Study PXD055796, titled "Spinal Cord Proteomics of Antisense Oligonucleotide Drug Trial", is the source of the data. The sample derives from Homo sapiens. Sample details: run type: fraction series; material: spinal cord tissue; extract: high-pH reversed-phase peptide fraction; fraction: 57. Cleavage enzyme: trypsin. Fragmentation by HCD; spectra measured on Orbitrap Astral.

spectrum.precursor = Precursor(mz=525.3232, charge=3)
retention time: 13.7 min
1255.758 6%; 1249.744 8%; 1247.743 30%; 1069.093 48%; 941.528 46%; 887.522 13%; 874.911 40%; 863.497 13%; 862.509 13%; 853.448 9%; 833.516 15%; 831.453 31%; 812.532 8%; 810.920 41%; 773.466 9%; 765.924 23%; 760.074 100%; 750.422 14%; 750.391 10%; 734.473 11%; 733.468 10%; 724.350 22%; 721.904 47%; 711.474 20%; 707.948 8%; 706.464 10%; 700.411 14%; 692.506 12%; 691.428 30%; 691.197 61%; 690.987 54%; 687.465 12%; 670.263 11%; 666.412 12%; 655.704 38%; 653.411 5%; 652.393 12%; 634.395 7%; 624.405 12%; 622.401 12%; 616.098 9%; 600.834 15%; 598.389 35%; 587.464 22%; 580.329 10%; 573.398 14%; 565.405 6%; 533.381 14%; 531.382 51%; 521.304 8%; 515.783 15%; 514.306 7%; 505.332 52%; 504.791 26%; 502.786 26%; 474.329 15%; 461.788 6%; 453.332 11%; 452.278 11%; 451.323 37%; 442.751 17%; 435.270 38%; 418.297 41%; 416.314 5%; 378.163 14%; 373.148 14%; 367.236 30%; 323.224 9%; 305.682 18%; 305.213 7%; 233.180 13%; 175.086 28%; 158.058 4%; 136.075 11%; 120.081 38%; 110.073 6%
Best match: (+304.21)-LSFPNLFK(+304.21) (high, 99%)
Molecular formula: C64[13C]14H122N12[15N]4O17; Monoisotopic mass: 1572.9525 Da; Backbone bonds with an ion: 6 of 7; Protein: AP-5 complex subunit zeta-1 (AP5Z1, O43299); Residues: 430-437; Organism: Homo sapiens; Residues the ladder does not order: P4-N5
Fragment annotation:
* 505.33 = b2
* 418.30 = b1
* 120.08 = Imm-F
* 451.32 = y1
* 598.39 = y2
* 711.47 = y3
* 863.50 = b5
* 624.41 = a3
* 652.39 = b3
* 305.21 = whole tag
* 634.40 = b3-H2O
* 461.79 = y5++